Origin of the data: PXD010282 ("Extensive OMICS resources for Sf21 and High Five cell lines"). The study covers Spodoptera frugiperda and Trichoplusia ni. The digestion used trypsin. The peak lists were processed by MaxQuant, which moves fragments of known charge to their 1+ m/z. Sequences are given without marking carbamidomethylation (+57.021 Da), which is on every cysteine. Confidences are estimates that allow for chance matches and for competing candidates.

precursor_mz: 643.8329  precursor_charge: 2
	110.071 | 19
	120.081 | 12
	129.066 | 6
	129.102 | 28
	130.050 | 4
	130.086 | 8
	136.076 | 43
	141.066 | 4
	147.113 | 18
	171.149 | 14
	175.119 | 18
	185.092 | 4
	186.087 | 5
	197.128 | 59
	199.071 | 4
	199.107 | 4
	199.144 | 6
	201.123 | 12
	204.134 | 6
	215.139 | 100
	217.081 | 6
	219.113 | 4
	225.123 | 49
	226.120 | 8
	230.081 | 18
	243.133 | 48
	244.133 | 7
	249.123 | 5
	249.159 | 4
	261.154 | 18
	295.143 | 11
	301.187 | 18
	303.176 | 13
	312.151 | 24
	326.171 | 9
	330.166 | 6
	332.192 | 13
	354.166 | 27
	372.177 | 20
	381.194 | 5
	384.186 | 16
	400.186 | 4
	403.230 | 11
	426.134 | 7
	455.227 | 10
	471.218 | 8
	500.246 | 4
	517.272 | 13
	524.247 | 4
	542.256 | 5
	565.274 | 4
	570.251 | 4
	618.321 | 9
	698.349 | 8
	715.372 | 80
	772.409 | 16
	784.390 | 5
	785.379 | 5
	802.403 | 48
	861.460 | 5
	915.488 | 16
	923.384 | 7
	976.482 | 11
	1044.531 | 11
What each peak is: 147.113 y1 | 261.154 y2 | 332.192 y3 | 403.230 y4 | 517.272 y5 | 618.321 y6 | 715.372 y7 | 802.403 y8 | 915.488 y9 | 1044.531 y10 | 243.133 b2 | 372.177 b3 | 129.102 y1-H2O | 130.086 y1-NH3 | 500.246 y5-NH3 | 698.349 y7-NH3 | 784.390 y8-H2O | 785.379 y8-NH3 | 225.123 b2-H2O | 354.166 b3-H2O | 215.139 a2 | 185.092 internal SP | 186.087 internal NA | 199.107 internal PT | 201.123 internal LS | 330.166 internal ELS | 384.186 internal PTNA | 455.227 internal PTNAA
First choice: ELELSPTNAANK (0.99)
Modified residues: none | Calculated mass: 1285.6514 Da | Precursor error: -0.1 ppm | Backbone bonds with an ion: 10 of 11 | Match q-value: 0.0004 | Precursor neutral mass: 1285.651 Da | Residues the ladder does not order: E1-L2